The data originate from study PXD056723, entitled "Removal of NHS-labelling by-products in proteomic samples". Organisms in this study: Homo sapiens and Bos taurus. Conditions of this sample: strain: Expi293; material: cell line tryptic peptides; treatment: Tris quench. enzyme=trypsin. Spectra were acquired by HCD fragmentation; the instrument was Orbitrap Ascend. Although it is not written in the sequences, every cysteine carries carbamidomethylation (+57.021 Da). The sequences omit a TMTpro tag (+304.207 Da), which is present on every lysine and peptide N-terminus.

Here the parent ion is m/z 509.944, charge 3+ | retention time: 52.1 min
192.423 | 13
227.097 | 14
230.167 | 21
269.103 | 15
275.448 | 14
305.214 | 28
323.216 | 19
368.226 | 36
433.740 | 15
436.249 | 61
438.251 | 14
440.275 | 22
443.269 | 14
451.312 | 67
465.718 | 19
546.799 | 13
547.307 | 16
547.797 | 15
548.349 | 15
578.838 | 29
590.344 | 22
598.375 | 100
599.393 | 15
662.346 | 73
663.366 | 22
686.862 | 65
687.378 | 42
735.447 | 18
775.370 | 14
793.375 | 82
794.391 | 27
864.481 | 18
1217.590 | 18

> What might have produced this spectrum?
MPEMHFK [98%]

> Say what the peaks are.
368.226 y3^2 | 433.740 y4^2 | 436.249 b1 | 451.312 y1 | 465.718 b5^2 | 546.799 y6^2 | 598.375 y2 | 662.346 b3 | 735.447 y3 | 775.370 b4-H2O | 793.375 b4

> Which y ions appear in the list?
y1, y2, y3, y4 and y6.

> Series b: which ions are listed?
b1, b3, b4 and b5.

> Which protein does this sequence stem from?
Neuroblast differentiation-associated protein AHNAK (AHNAK, Q09666, Homo sapiens), residues 1185 to 1191; number of other genes with the same peptide: 1.